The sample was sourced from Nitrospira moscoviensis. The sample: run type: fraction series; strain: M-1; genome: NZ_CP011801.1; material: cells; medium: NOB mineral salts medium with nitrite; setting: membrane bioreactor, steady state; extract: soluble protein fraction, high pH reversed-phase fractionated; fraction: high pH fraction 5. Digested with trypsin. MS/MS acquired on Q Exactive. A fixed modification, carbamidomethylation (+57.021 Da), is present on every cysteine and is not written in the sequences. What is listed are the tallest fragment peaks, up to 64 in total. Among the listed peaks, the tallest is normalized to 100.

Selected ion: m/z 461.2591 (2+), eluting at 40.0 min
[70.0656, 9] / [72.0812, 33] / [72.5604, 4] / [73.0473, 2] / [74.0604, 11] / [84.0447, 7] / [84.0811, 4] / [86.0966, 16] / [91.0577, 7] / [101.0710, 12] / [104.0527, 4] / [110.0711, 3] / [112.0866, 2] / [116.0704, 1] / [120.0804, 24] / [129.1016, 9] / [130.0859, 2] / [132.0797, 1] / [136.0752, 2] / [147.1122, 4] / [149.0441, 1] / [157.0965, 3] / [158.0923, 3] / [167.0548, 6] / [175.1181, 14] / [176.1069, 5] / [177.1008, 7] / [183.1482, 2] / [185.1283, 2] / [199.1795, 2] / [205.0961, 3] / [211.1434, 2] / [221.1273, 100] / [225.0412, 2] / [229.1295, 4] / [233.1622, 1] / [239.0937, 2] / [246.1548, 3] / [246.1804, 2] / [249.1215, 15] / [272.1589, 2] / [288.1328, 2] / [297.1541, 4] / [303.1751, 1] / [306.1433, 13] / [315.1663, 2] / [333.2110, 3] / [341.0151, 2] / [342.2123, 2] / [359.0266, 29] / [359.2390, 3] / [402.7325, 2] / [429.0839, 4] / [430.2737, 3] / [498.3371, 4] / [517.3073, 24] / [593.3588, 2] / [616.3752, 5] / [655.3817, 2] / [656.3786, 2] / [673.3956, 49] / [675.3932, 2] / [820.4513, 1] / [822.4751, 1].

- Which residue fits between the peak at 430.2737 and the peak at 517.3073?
  With a residue mass of 87.0320, serine (S) matches the gap of 87.0336.

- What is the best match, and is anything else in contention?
  TFGVSAIAR, almost certain

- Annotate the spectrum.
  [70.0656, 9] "?" / [72.0812, 33] "immonium V" / [72.5604, 4] "?" / [73.0473, 2] "?" / [74.0604, 11] "a1" / [84.0447, 7] "?" / [84.0811, 4] "?" / [86.0966, 16] "immonium L/I" / [91.0577, 7] "?" / [101.0710, 12] "?" / [104.0527, 4] "?" / [110.0711, 3] "?" / [112.0866, 2] "immonium R-NH3" / [116.0704, 1] "?" / [120.0804, 24] "immonium F" / [129.1016, 9] "int(GV-CO)" / [130.0859, 2] "?" / [132.0797, 1] "?" / [136.0752, 2] "?" / [147.1122, 4] "?" / [149.0441, 1] "?" / [157.0965, 3] "int(GV)" / [158.0923, 3] "y1-NH3" / [167.0548, 6] "?" / [175.1181, 14] "y1" / [176.1069, 5] "?" / [177.1008, 7] "int(FG-CO)" / [183.1482, 2] "?" / [185.1283, 2] "int(AI)" / [199.1795, 2] "?" / [205.0961, 3] "int(FG)" / [211.1434, 2] "?" / [221.1273, 100] "a2" / [225.0412, 2] "?" / [229.1295, 4] "y2-NH3" / [233.1622, 1] "?" / [239.0937, 2] "?" / [246.1548, 3] "y2" / [246.1804, 2] "?" / [249.1215, 15] "b2" / [272.1589, 2] "int(SAI)" / [288.1328, 2] "b3-H2O" / [297.1541, 4] "?" / [303.1751, 1] "?" / [306.1433, 13] "b3" / [315.1663, 2] "int(GVSA)" / [333.2110, 3] "?" / [341.0151, 2] "?" / [342.2123, 2] "y3-NH3" / [359.0266, 29] "?" / [359.2390, 3] "y3" / [402.7325, 2] "?" / [429.0839, 4] "?" / [430.2737, 3] "y4" / [498.3371, 4] "?" / [517.3073, 24] "y5" / [593.3588, 2] "?" / [616.3752, 5] "y6" / [655.3817, 2] "y7-H2O" / [656.3786, 2] "?" / [673.3956, 49] "y7" / [675.3932, 2] "?" / [820.4513, 1] "?" / [822.4751, 1] "?".